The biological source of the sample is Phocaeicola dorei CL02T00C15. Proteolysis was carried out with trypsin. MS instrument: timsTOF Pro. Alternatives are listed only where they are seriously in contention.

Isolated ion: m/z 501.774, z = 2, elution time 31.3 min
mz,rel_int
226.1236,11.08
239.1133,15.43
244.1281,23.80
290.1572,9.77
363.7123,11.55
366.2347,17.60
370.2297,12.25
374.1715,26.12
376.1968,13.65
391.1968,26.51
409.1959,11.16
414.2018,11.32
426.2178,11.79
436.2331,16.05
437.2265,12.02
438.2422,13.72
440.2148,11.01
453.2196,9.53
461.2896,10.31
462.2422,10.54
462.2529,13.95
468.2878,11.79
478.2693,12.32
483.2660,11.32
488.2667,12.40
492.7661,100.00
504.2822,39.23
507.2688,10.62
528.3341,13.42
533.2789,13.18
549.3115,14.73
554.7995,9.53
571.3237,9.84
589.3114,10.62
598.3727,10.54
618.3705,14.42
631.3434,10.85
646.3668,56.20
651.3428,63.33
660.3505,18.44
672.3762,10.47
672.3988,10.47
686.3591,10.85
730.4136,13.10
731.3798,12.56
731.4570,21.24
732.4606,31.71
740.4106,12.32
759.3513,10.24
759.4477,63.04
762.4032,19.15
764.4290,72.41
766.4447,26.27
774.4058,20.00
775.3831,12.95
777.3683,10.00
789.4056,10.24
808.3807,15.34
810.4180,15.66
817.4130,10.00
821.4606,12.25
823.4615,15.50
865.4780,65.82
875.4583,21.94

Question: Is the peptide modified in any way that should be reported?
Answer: No, none.

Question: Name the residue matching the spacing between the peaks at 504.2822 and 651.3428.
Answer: With a residue mass of 147.0684, phenylalanine (F) matches the gap of 147.0606.

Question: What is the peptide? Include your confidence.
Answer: HTLFITDR, probability 99%

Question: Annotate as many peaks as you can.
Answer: 239.1133 b2; 244.1281 y4-17^2+; 374.1715 y3-17; 391.1968 y3; 492.7661 precursor-18^2+; 504.2822 y4; 651.3428 y5; 764.4290 y6; 810.4180 b7-18; 865.4780 y7

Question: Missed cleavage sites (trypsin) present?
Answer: Zero.

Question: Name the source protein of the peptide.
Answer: Lipoprotein (RVH45_23635, A0AAE4LYW5), residues 668 to 675; number of other genes with the same peptide: 9.

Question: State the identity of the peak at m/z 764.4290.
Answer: The peak at m/z 764.4290 is assigned to y6, which represents the last 6 residues (LFITDR), charge 1+.